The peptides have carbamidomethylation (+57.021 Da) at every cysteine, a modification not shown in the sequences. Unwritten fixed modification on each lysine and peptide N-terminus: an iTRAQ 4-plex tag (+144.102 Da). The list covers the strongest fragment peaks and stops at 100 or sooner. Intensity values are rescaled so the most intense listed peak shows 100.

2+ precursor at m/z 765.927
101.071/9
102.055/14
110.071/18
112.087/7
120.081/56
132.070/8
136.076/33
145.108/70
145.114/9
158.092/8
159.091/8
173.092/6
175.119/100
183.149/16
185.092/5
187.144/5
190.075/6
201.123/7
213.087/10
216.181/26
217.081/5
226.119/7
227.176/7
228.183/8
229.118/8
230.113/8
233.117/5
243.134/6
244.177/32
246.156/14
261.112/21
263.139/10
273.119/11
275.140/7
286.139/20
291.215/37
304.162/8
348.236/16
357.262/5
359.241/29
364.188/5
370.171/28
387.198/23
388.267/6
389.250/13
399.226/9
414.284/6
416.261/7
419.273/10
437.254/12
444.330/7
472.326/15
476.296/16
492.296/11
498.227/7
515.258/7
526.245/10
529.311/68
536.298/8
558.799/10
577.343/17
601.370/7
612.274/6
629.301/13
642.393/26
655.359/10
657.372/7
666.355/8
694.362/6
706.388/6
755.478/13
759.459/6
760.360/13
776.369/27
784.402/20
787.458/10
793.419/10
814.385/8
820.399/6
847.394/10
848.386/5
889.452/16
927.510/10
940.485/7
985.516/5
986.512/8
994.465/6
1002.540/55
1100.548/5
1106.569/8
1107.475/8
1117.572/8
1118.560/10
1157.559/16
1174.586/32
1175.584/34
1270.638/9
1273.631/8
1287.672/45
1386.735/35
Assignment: VLGDLIFNQPDR (99%)
Mods: only the fixed ones; Formula: C66[13C]3H111N18[15N]O20; Matched intensity: 56%; Backbone bonds with an ion: 10 of 11; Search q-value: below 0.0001; Source protein: Dephospho-CoA kinase domain-containing protein (Dcakd, Q8BHC4); Protein's organism: Mus musculus; Neutral mass: 1529.839 Da
Marked peaks: 175.12 = y(1)+ | 387.20 = y(3)+ | 515.26 = y(4)+ | 629.30 = y(5)+ | 776.37 = y(6)+ | 889.45 = y(7)+ | 1002.54 = y(8)+ | 1117.57 = y(9)+ | 1174.59 = y(10)+ | 1287.67 = y(11)+ | 244.18 = b(1)+ | 357.26 = b(2)+ | 414.28 = b(3)+ | 529.31 = b(4)+ | 642.39 = b(5)+ | 755.48 = b(6)+ | 158.09 = y(1)-NH3+ | 273.12 = y(2)-NH3+ | 370.17 = y(3)-NH3+ | 498.23 = y(4)-NH3+ | 612.27 = y(5)-NH3+ | 985.52 = y(8)-NH3+ | 1100.55 = y(9)-NH3+ | 1157.56 = y(10)-NH3+ | 1270.64 = y(11)-NH3+ | 216.18 = a(1)+ | 185.09 = internal-PD-CO | 201.12 = internal-DL-CO | 213.09 = internal-PD | 226.12 = internal-QP | 227.18 = internal-LI | 229.12 = internal-DL | 286.14 = internal-LGD | 399.23 = internal-LGDL | 101.07 = imm. Q | 112.09 = imm. R-NH3 | 120.08 = imm. F | 145.11 = cleaved tag | 1175.58 = y(10)+ M+1

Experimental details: The biological source of the sample is Mus musculus. Sample details: material: sperm; itraq mix: Cmtm4 knockout and wild type. The digesting enzyme was trypsin. Acquisition was done on Q Exactive.